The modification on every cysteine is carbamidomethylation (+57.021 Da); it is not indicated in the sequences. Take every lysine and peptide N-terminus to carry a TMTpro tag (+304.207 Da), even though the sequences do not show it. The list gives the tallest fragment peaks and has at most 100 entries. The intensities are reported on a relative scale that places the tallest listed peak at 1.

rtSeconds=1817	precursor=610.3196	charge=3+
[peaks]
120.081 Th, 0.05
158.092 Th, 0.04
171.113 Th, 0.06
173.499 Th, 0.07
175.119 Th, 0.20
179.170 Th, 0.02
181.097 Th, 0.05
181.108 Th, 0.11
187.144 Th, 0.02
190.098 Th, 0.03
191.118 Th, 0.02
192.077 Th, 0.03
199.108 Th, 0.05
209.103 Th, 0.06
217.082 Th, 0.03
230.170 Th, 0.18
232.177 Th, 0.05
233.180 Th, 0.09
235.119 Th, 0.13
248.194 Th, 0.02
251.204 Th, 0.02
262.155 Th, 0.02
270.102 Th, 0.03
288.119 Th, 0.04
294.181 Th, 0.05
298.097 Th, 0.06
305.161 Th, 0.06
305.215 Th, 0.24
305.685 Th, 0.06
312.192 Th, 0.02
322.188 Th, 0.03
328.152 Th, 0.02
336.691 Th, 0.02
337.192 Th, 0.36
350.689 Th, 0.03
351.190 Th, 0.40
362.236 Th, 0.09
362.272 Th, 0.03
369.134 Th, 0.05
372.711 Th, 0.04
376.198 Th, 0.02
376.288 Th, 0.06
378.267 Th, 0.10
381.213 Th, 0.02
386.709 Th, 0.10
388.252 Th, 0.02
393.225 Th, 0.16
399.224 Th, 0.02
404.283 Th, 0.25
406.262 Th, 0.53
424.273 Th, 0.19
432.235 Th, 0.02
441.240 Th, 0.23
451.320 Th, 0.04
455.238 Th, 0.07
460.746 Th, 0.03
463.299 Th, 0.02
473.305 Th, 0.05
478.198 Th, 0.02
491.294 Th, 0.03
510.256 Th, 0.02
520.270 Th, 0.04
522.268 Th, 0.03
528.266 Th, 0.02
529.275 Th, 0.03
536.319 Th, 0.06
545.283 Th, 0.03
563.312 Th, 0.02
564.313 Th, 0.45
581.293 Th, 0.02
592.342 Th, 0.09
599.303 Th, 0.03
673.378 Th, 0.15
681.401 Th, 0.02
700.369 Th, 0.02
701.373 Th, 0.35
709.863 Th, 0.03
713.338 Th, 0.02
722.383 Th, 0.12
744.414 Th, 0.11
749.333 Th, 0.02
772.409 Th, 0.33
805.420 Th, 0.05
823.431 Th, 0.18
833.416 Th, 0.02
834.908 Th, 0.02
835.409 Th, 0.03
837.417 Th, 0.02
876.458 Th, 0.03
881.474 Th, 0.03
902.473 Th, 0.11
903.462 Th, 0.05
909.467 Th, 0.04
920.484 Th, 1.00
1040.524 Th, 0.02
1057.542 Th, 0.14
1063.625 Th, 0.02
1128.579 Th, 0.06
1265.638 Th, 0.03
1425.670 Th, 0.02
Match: VCHAHPTLSEAFR [secure, 99%]
Mods: only the fixed ones
Elemental formula: C74[13C]7H126N22[15N]2O22S
Calculated monoisotopic mass: 1827.9375 Da
Precursor error: -0.3 ppm
Share of listed intensity explained: 68%
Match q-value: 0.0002
Protein match: Dihydrolipoyl dehydrogenase, mitochondrial (Dld, Q6P6R2)
Precursor neutral mass: 1827.937 Da
Peak annotations: imm. F 120.081; y1-NH3+ 158.092; internal PT-CO 171.113; y1+ 175.119; internal PT-H2O 181.097; internal HA-CO 181.108; internal PT 199.108; internal HA 209.103; internal SE 217.082; internal HP 235.119; internal CH-CO 270.102; internal SEA 288.119; internal PTL-H2O 294.181; internal CH 298.097; y2-NH3+ 305.161; tag ion 305.215; internal PTL 312.192; y2+ 322.188; b3++ 351.190; internal CHA 369.134; y3-NH3+ 376.198; a1+ 376.288; b4++ 386.709; y3+ 393.225; internal PTLS 399.224; b1+ 404.283; b5++ 455.238; y8++ 460.746; y9-H2O++ 520.270; y4+ 522.268; internal PTLSE 528.266; y9++ 529.275; a2+ 536.319; b7-H2O++ 545.283; b2+ 564.313; internal PTLSEA 599.303; a3+ 673.378; b3+ 701.373; b10-H2O++ 709.863; y12++ 713.338; y6+ 722.383; a4+ 744.414; b4+ 772.409; y7-H2O+ 805.420; y7+ 823.431; a5+ 881.474; y8-H2O+ 902.473; y8-NH3+ 903.462; b5+ 909.467; y8+ 920.484; y9-NH3+ 1040.524; y9+ 1057.542; y10+ 1128.579; y11+ 1265.638; y12+ 1425.670

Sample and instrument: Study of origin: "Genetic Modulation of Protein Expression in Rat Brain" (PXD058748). Source organism: Rattus norvegicus. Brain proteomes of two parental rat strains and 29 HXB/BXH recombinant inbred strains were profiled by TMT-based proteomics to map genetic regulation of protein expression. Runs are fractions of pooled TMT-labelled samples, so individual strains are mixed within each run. Conditions of this sample: material: whole brain. The peptides result from digestion with trypsin. Peptides were fragmented with HCD and the spectra were recorded on Orbitrap Fusion.